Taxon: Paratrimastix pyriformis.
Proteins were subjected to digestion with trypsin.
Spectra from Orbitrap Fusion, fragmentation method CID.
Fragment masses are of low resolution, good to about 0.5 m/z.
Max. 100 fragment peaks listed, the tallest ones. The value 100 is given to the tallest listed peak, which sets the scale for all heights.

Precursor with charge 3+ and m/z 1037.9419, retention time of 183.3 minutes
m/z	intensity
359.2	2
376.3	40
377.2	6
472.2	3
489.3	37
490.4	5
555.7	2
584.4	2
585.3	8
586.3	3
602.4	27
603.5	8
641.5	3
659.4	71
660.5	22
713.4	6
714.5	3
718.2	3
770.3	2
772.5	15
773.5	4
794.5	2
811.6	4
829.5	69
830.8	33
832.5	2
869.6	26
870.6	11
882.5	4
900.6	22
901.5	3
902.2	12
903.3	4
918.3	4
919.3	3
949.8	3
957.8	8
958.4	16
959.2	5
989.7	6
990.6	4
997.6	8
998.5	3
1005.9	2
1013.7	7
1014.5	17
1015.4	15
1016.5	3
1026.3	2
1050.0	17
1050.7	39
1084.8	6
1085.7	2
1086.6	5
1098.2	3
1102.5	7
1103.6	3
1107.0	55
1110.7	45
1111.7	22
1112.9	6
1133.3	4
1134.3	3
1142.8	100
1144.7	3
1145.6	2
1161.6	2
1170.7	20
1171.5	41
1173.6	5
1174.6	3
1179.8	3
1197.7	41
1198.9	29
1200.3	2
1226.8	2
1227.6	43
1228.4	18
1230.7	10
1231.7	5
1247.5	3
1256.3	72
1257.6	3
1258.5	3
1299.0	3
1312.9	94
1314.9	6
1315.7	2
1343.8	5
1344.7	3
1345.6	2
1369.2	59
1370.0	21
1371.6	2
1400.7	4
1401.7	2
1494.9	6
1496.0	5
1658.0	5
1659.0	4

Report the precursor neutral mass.
The neutral mass is 3110.804 Da, from (m/z − 1.00728) × 3.

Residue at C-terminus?
That is lysine (K).

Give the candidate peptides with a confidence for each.
#1 (tmt)-EIIQGVQLSPAEYQEIALAGLGLLK(tmt) (prob. 99%)

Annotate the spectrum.
376.3 -> y1, 489.3 -> y2, 602.4 -> y3, 659.4 -> y4, 772.5 -> y5, 829.5 -> y6, 900.6 -> y7, 1013.7 -> y8, 1084.8 -> y9, 1197.7 -> y10, 1171.5 -> y20++, 1200.3 -> y21++, 472.2 -> b2, 585.3 -> b3, 713.4 -> b4, 869.6 -> b6, 997.6 -> b7, 1110.7 -> b8, 1494.9 -> b12, 1658.0 -> b13, 1014.5 -> b16++, 1050.0 -> b17++, 1107.0 -> b18++, 1170.7 -> b20++, 1227.6 -> b21++, 1369.2 -> b24++, 584.4 -> y3-H2O, 811.6 -> y6-H2O, 882.5 -> y7-H2O, 957.8 -> b15++ or y16++, 377.2 -> y1 isotope, 490.4 -> y2 isotope, 586.3 -> b3 isotope, 603.5 -> y3 isotope, 660.5 -> y4 isotope, 714.5 -> b4 isotope, 773.5 -> y5 isotope, 870.6 -> b6 isotope, 901.5 -> y7 isotope, 998.5 -> b7 isotope, 1085.7 -> y9 isotope, 1111.7 -> b8 isotope, 1198.9 -> y10 isotope, 1496.0 -> b12 isotope, 1659.0 -> b13 isotope

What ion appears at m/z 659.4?
The m/z 659.4 peak is y4, meaning the last 4 residues (GLLK), charge 1+.